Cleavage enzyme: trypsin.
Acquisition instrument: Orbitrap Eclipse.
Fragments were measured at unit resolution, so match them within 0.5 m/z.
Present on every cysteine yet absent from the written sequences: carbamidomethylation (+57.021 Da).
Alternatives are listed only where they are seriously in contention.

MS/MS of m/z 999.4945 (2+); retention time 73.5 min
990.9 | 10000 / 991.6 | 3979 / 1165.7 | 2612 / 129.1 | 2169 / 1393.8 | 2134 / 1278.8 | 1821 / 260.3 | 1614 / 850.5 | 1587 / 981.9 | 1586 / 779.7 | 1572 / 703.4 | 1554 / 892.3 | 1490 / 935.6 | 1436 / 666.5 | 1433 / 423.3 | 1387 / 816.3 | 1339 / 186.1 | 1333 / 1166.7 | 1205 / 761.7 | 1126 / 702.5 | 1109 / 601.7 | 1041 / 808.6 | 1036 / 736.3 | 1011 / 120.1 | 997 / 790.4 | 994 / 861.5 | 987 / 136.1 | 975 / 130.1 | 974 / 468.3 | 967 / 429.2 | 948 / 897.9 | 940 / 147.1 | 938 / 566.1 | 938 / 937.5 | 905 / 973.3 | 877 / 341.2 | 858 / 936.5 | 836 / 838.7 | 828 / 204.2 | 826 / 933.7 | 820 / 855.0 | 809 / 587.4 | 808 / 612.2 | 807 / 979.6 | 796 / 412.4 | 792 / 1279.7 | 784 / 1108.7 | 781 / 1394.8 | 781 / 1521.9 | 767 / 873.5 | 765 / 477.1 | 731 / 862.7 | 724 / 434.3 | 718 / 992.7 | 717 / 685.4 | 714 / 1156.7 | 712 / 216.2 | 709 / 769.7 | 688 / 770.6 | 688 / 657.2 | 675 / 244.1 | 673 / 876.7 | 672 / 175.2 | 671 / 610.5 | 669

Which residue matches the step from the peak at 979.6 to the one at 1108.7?
Gap of 129.1 observed, consistent with residue mass 129.0 for glutamate (E).

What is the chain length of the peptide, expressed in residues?
It contains 18 residues.

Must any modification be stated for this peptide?
No reportable modification.

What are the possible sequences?
1. QSGFGKDLGEEALNEYLK: 99%

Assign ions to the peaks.
120.1 is imm. F, 129.1 is y1-H2O, 136.1 is imm. Y, 147.1 is y1, 216.2 is b2, 260.3 is y2, 423.3 is y3, 587.4 is b6-H2O, 610.5 is b12++, 666.5 is y5, 702.5 is b7-H2O, 703.4 is b7-NH3, 761.7 is y13++, 779.7 is y6 or b15-H2O++, 850.5 is y7, 873.5 is b9-NH3, 892.3 is y16++, 935.6 is y17++, 979.6 is y8, 990.9 is p-H2O++, 1108.7 is y9, 1165.7 is y10, 1166.7 is y10 M+1, 1278.8 is y11, 1279.7 is y11 M+1, 1393.8 is y12, 1394.8 is y12 M+1, 1521.9 is y13

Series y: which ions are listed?
y1, y2, y3, y5, y7, y8, y9, y10, y11, y12, y13, y16 and y17.